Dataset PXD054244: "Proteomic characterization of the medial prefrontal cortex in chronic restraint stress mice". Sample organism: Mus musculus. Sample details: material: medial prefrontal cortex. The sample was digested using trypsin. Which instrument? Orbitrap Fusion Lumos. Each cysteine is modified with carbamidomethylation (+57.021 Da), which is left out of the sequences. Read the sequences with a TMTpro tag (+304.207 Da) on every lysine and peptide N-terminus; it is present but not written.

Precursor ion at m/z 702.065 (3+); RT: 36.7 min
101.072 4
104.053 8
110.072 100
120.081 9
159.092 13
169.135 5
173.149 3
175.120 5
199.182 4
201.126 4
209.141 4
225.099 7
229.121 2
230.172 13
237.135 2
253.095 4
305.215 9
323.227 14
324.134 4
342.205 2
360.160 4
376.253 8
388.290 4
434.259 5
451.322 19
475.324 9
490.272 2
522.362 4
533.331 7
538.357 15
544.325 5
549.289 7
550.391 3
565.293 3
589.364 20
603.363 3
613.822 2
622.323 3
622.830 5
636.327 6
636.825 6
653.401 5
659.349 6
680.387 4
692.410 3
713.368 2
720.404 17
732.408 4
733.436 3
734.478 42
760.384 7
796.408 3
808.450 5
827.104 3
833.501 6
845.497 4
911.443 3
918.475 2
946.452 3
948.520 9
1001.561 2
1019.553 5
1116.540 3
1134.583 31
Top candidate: AVNMLDADHVPVSK, near certain
PTMs: only the fixed ones
Molecular formula: C80[13C]14H156N20[15N]4O27S
Calculated monoisotopic mass: 2103.1644 Da
Bonds covered: 12 of 13
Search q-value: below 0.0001
Protein match: Plakophilin-2 (Pkp2, Q9CQ73)
Residues: 314-327
Measured neutral mass: 2103.173 Da
Stretches of unproven order: P11-V12
Peak assignments: imm M = 104.053 | imm H = 110.072 | internal LD-CO = 201.126 | internal HV-CO = 209.141 | internal DH-CO = 225.099 | internal LD = 229.121 | internal HV = 237.135 | internal DH = 253.095 | tag ion = 305.215 | internal ADH = 324.134 | internal MLD = 360.160 | b1 = 376.253 | y1 = 451.322 | b2 = 475.324 | y2 = 538.357 | b3 = 589.364 | b9(2+) = 636.327 | b9(2+)+i = 636.825 | a4 = 692.410 | b4 = 720.404 | y4 = 734.478 | b5 = 833.501 | b6 = 948.520 | b7-H2O = 1001.561 | b7 = 1019.553 | b8 = 1134.583